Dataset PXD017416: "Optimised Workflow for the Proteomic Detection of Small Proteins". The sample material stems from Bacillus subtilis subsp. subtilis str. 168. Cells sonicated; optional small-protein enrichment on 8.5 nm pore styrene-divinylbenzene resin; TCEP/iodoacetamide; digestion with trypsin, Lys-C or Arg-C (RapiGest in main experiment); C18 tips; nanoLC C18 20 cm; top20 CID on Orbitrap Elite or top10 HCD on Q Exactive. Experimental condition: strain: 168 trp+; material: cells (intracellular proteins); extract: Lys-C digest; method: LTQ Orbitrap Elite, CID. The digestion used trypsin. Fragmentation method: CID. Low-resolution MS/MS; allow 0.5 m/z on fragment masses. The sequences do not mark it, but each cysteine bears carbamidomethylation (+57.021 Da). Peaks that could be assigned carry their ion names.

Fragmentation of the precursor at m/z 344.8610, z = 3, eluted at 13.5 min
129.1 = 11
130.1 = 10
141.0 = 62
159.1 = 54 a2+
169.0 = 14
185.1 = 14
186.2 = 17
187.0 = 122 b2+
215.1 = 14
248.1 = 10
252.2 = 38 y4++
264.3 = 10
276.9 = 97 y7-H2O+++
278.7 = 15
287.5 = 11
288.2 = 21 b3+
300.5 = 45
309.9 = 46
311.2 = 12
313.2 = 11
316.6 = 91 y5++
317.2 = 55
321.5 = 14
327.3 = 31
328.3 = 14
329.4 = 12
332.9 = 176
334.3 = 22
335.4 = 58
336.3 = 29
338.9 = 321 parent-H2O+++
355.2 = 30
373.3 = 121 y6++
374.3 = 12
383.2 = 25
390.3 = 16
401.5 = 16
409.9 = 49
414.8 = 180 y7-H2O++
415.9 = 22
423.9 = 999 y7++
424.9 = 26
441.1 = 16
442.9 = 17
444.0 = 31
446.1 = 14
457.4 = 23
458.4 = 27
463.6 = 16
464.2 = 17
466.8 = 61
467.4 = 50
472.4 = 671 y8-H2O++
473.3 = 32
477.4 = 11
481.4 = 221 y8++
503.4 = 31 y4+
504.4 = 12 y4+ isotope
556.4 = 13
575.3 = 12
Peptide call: ADTLERVTK [0.99]
PTMs: none
Molecular formula: C43H77N13O16
Calculated mass: 1031.5611 Da
Precursor mass error: +0.0 ppm
Matched intensity: 70%